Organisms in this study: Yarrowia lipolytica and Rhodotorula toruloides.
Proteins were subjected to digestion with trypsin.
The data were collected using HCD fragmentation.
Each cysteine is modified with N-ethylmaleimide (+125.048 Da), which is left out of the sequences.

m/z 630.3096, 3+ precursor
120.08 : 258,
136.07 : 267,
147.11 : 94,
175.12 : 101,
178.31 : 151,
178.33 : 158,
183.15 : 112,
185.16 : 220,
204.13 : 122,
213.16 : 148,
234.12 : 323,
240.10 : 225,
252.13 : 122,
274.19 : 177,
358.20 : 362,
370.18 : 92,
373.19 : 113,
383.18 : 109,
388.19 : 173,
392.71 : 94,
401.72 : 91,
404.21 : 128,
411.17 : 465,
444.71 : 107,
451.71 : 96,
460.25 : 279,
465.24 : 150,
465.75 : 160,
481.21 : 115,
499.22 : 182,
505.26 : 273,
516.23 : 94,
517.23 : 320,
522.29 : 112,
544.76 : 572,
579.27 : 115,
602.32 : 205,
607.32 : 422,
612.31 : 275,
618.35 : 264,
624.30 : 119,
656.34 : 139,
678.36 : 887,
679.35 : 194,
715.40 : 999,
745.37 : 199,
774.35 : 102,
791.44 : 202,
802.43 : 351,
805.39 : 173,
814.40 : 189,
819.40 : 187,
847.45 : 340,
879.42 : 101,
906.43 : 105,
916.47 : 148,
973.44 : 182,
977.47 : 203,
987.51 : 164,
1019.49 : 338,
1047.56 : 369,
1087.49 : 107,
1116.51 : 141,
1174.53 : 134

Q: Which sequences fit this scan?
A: NFDHLFQANSPLTAEGK, 0.99

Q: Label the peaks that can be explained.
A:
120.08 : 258 Imm-F,
136.07 : 267 n/a,
147.11 : 94 y1,
175.12 : 101 n/a,
178.31 : 151 n/a,
178.33 : 158 n/a,
183.15 : 112 n/a,
185.16 : 220 n/a,
204.13 : 122 y2,
213.16 : 148 n/a,
234.12 : 323 a2,
240.10 : 225 n/a,
252.13 : 122 n/a,
274.19 : 177 n/a,
358.20 : 362 y7^2,
370.18 : 92 n/a,
373.19 : 113 n/a,
383.18 : 109 n/a,
388.19 : 173 n/a,
392.71 : 94 y8-H2O^2,
401.72 : 91 y8^2,
404.21 : 128 y4,
411.17 : 465 n/a,
444.71 : 107 n/a,
451.71 : 96 b7^2,
460.25 : 279 n/a,
465.24 : 150 n/a,
465.75 : 160 n/a,
481.21 : 115 n/a,
499.22 : 182 n/a,
505.26 : 273 y5,
516.23 : 94 n/a,
517.23 : 320 n/a,
522.29 : 112 n/a,
544.76 : 572 n/a,
579.27 : 115 n/a,
602.32 : 205 n/a,
607.32 : 422 n/a,
612.31 : 275 n/a,
618.35 : 264 y6,
624.30 : 119 precursor-H2O^3,
656.34 : 139 n/a,
678.36 : 887 n/a,
679.35 : 194 y13-H2O^2,
715.40 : 999 y7,
745.37 : 199 n/a,
774.35 : 102 b6,
791.44 : 202 n/a,
802.43 : 351 y8,
805.39 : 173 y15-H2O^2,
814.40 : 189 y15^2,
819.40 : 187 n/a,
847.45 : 340 n/a,
879.42 : 101 y16-NH3^2,
906.43 : 105 n/a,
916.47 : 148 y9,
973.44 : 182 b8,
977.47 : 203 n/a,
987.51 : 164 y10,
1019.49 : 338 n/a,
1047.56 : 369 n/a,
1087.49 : 107 b9,
1116.51 : 141 n/a,
1174.53 : 134 b10

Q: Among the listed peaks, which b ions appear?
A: b6, b7, b8, b9 and b10.